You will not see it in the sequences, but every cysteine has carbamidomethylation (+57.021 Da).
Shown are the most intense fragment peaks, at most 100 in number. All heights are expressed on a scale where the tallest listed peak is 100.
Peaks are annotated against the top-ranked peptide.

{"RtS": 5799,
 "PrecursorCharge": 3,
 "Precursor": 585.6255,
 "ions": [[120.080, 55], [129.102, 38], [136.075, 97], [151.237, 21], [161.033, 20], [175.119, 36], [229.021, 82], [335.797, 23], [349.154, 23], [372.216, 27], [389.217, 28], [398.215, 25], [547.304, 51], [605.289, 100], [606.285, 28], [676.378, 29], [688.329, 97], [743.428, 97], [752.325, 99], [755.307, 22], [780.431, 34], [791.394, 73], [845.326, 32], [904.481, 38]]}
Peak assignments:
- 120.080: imm(F)
- 175.119: y1
- 389.217: y3
- 605.289: y5
- 688.329: y6-CH4SO
- 752.325: y6
- 791.394: b7
- 904.481: b8
Call: AKDFLTDLVM[Oxidation]SEVDR (99%)
PTMs: oxidation on M10
Chemical formula: C75H123N19O27S
Monoisotopic mass: 1753.8557 Da
Mass error: -0.6 ppm
Explained intensity: 45%
Cleavages seen: 6 of 14
Protein: Ras GTPase-activating protein nGAP (RASAL2, Q9UJF2)
Residues: 345-359
Organism: Homo sapiens
Residues the ladder does not order: A1-D7, S11-E12, V13-D14

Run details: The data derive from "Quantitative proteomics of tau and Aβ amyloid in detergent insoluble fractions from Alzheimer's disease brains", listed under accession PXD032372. Source species: Homo sapiens. Digestion of the proteins employed trypsin. Acquisition details: instrument Orbitrap Eclipse, fragmentation HCD.